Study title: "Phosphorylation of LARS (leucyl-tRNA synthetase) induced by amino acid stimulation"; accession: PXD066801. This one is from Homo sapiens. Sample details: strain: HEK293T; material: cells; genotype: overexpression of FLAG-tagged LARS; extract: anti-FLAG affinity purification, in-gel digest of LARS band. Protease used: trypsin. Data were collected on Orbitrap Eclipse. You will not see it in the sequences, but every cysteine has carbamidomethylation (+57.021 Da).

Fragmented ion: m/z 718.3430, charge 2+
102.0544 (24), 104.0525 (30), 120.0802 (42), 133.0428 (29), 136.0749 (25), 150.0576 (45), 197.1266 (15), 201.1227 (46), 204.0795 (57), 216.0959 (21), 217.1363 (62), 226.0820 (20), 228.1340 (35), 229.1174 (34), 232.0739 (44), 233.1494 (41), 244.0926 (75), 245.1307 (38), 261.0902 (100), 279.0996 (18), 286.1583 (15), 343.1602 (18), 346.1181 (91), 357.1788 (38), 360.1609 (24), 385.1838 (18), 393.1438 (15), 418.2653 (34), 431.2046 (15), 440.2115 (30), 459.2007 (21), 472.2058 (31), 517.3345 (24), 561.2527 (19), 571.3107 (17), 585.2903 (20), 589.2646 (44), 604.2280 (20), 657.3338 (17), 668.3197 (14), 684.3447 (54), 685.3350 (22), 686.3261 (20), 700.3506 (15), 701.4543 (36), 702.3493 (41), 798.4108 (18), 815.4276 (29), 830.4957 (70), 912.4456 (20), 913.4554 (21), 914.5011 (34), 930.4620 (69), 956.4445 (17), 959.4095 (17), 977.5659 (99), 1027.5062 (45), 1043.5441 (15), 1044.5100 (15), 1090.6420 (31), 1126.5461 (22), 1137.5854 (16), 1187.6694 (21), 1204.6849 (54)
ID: MLDQTLLDLNEM, probability 99%
PTMs: none; Formula: C60H102N14O22S2; Calculated monoisotopic mass: 1434.6735 Da; Precursor mass error: -1.4 ppm; Matched intensity: 37%; Cleavages seen: 9 of 11; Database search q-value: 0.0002; Observed mass: 1434.671 Da
Fragment ions:
150.0576: y1 +M
279.0996: y2 +E
393.1438: y3 +N
245.1307: b2 +ML
360.1609: b3 +D
589.2646: b5 +QT
702.3493: b6 +L
815.4276: b7 +L
930.4620: b8 +D
1043.5441: b9 +L
261.0902: y2-H2O
604.2280: y5-NH3
684.3447: b6-H2O
685.3350: b6-NH3
798.4108: b7-NH3
912.4456: b8-H2O
217.1363: a2
343.1602: DLN internal
357.1788: LDQ internal
472.2058: DLNE internal
102.0544: Imm-E
104.0525: Imm-M
913.4554: b8-H2O isotope